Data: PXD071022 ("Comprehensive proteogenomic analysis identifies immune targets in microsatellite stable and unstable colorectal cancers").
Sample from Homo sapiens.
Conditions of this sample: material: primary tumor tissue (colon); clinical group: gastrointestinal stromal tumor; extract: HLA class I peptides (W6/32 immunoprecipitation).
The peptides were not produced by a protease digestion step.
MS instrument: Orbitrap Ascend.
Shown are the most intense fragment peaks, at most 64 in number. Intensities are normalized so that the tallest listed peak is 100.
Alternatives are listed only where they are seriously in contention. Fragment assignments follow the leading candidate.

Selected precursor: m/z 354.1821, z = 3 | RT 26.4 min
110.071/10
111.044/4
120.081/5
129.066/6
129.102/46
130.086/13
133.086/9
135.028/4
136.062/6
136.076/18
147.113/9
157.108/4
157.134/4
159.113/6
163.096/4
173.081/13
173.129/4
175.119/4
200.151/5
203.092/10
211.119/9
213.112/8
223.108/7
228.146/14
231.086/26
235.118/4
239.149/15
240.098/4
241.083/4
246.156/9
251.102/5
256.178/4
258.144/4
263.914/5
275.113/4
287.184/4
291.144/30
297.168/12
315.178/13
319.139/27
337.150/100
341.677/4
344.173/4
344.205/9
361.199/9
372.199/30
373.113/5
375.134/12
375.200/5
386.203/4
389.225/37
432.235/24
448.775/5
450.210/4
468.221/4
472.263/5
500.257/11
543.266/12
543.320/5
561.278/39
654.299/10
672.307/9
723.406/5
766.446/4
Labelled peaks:
361.20: y2 +RW
432.24: y3 +A
561.28: y4 +E
228.15: b2 +RA
315.18: b3 +S
372.20: b4 +G
500.26: b5 +Q
344.17: y2-NH3
543.27: y4-H2O
672.31: y5-NH3
211.12: b2-NH3
297.17: b3-H2O
200.15: a2
287.18: a3
344.21: a4
472.26: a5
Sequence: RASGQEARW
Confidence: high
Mods: none
Precursor error: +3.3 ppm
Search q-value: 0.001
Neutral mass: 1059.524 Da